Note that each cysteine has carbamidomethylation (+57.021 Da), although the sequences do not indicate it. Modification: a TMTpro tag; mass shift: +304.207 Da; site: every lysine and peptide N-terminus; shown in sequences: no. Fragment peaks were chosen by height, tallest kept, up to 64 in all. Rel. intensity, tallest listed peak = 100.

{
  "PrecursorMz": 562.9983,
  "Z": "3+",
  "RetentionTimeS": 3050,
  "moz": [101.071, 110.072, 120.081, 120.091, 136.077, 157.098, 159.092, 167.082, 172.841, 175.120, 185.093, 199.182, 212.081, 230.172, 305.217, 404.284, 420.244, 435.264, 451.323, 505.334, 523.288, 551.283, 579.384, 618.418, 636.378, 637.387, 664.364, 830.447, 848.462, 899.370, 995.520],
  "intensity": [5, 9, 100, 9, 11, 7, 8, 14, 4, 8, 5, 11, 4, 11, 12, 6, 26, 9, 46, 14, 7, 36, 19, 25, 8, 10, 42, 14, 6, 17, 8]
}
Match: DMLPSFLQK
Conf.: 0.99
Modifications: only the fixed ones
Formula: C65[13C]14H129N13[15N]4O20S
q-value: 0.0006
From protein: Oxysterol-binding protein-related protein 1 (Osbpl1a, Q91XL9)
Position in protein: 392-400
Taxon: Mus musculus
Precursor neutral mass: 1685.973 Da
Stretches of unproven order: P4-S5
Assigned peaks: 120.081 (Imm-F); 451.323 (y(1)); 664.364 (b(3)); 551.283 (b(2)); 420.244 (b(1)); 579.384 (y(2)); 830.447 (b(5)-H2O); 167.082 (internal PS-H2O); 305.217 (cleaved tag); 636.378 (a(3)); 995.520 (b(6)); 523.288 (a(2)); 157.098 (internal PS-CO); 848.462 (b(5)); 101.071 (Imm-Q); 185.093 (internal PS)

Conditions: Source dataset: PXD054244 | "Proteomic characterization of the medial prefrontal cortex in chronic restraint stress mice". The sample material stems from Mus musculus. Conditions of this sample: material: medial prefrontal cortex. The peptides come from proteins digested with trypsin. Acquired on Orbitrap Fusion Lumos.